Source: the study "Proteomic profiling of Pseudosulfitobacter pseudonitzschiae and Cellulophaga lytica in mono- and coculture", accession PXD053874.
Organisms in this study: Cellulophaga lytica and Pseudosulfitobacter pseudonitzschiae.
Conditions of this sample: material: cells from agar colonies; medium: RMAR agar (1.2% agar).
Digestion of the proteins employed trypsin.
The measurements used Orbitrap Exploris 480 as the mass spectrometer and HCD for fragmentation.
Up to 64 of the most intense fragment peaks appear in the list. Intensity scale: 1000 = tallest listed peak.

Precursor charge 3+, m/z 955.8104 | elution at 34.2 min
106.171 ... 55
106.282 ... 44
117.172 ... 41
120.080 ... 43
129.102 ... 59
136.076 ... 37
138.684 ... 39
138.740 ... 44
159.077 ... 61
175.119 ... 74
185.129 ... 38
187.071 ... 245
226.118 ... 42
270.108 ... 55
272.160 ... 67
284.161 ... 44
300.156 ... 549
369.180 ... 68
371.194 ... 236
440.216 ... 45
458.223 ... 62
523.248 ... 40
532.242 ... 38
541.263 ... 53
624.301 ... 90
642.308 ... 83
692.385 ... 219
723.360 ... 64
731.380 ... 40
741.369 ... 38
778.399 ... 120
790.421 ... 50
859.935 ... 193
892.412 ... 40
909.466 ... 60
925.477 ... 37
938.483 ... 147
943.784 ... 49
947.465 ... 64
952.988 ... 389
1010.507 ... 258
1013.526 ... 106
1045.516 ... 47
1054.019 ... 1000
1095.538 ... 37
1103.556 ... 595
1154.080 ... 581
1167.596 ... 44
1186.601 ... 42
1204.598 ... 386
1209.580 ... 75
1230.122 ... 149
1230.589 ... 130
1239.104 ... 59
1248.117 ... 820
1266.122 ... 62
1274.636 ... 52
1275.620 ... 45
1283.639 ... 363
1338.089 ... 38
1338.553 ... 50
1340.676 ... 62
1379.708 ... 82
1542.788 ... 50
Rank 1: DALASTTVSDSVYGDLTRPGQPMSIGAR (confidence 99%)
Mods: none; Monoisotopic mass: 2864.3974 Da; Precursor error: +4.2 ppm; Bonds covered: 16 of 27; Protein match: Phenylalanine--tRNA ligase alpha subunit (pheS, F0RFN1); Measured neutral mass: 2864.409 Da
Ion assignments: 136.08 [imm(Y)]; 159.08 [a2]; 175.12 [y1]; 185.13 [int. AL]; 187.07 [b2]; 226.12 [int. QP]; 272.16 [a3]; 300.16 [b3]; 371.19 [b4]; 440.22 [b5-H2O]; 458.22 [b5]; 541.26 [b6-H2O]; 642.31 [b7-H2O]; 692.39 [y13 2+]; 731.38 [y7]; 741.37 [b8-H2O]; 778.40 [y15 2+]; 859.94 [y16 2+]; 909.47 [y17 2+]; 952.99 [y18 2+]; 1010.51 [y19 2+]; 1013.53 [y10]; 1045.52 [y20-NH3 2+]; 1054.02 [y20 2+]; 1103.56 [y21 2+]; 1154.08 [y22 2+]; 1204.60 [y23 2+]; 1239.10 [y24-H2O 2+]; 1248.12 [y24 2+]; 1274.64 [y25-H2O 2+]; 1283.64 [y25 2+]